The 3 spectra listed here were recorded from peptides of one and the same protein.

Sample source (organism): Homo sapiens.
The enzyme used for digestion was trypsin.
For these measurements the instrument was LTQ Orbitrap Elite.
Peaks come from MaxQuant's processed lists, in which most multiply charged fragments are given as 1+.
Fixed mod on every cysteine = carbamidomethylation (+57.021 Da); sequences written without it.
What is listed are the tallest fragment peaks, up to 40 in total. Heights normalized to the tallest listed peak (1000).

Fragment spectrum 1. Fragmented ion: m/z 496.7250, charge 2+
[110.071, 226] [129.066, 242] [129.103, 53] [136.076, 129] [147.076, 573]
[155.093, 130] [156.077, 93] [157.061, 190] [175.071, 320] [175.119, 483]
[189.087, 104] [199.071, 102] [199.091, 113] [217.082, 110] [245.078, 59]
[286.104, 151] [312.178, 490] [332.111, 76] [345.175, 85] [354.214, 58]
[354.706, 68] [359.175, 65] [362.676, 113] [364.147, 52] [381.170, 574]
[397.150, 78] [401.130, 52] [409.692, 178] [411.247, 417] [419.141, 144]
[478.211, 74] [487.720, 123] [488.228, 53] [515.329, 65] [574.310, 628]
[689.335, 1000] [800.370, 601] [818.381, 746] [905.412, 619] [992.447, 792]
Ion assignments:
ion	m/z
y1	175.119
y2	312.178
y3	411.247
y4	574.310
y5	689.335
y5++	345.175
y6	818.381
y6++	409.692
y7	905.412
b2	175.071
b4	419.141
y6-H2O	800.370
b2-H2O	157.061
b3-H2O	286.104
b4-H2O	401.130
a2	147.076
parent-H2O++	487.720
parent	992.447
int SE-CO	189.087
int SE-H2O	199.071
int SE	217.082
int ED	245.078
int SED	332.111
immonium H	110.071
immonium Y	136.076
Hits:
#1 SSEDYVHR (99%)

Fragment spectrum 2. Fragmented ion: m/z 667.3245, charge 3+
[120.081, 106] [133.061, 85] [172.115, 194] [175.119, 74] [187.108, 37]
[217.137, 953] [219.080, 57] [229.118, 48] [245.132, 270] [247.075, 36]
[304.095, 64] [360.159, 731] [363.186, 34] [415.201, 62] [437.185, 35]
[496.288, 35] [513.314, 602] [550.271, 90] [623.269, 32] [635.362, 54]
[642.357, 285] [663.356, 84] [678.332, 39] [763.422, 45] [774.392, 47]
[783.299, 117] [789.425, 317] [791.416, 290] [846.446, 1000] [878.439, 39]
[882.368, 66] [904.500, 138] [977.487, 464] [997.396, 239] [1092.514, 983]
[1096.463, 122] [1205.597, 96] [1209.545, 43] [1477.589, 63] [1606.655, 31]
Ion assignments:
ion	m/z
y3	363.186
y5	623.269
y6	783.299
y7	882.368
y8	997.396
y9	1096.463
y10	1209.545
b4	437.185
b5	550.271
b6	663.356
b7	791.416
b8	904.500
b7-NH3	774.392
a6	635.362
a7	763.422
Hits:
#1 ANHNILQIVDVCMESEK (99%)

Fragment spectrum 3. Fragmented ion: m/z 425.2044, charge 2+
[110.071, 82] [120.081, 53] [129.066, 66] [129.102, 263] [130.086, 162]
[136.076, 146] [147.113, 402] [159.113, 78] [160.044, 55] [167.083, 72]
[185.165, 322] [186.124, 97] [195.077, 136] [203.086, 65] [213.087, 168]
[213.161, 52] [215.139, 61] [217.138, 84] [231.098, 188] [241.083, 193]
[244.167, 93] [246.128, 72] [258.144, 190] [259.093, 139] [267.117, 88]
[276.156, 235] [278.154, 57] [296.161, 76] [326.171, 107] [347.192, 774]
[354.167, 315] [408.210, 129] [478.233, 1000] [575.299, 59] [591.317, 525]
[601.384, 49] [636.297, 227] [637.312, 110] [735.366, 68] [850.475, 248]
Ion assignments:
ion	m/z
y1	147.113
y2	276.156
y3	347.192
y4	478.233
y5	591.317
y5++	296.161
b2	259.093
y1-H2O	129.102
y1-NH3	130.086
y2-H2O	258.144
b2-H2O	241.083
b3-H2O	354.167
a2	231.098
int MA	203.086
Hits:
#1 EEIMAEK (99%)

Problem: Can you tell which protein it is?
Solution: Probable ATP-dependent RNA helicase DDX17 (DDX17, Q92841).

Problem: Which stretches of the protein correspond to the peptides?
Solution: ANHNILQIVDVCMESEK (386-402), EEIMAEK (411-417), SSEDYVHR (498-505).

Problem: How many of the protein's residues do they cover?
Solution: The covered part amounts to 32 of 729 residues (4%).